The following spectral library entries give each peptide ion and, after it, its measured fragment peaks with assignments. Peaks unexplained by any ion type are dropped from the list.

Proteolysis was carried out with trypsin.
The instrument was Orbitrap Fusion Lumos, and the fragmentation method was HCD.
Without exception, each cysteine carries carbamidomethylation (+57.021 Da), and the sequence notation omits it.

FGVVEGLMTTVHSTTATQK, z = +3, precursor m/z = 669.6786
120.08	72	Imm-F
129.10	21	y1-H2O
147.11	15	y1
171.15	20	internal-VV-CO
177.10	17	a2
199.14	10	internal-VV
201.12	10	internal-TV
205.10	74	b2
229.12	14	internal-VE
286.14	13	internal-VEG
304.17	83	b3
375.24	20	a4
376.22	10	y3
403.24	11	b4
433.21	11	internal-MTTV
587.81	16	y11^2+
653.33	28	y12^2+
709.87	13	y13^2+
736.39	27	y7
738.38	92	y14^2+
793.90	29	y15-H2O^2+
802.90	100	y15^2+
852.44	90	y16^2+
873.45	51	y8
901.97	10	y17^2+
930.48	19	y18^2+
972.51	16	y9
1073.56	17	y10
1174.61	22	y11
1305.65	12	y12
Assignment confidence: 99%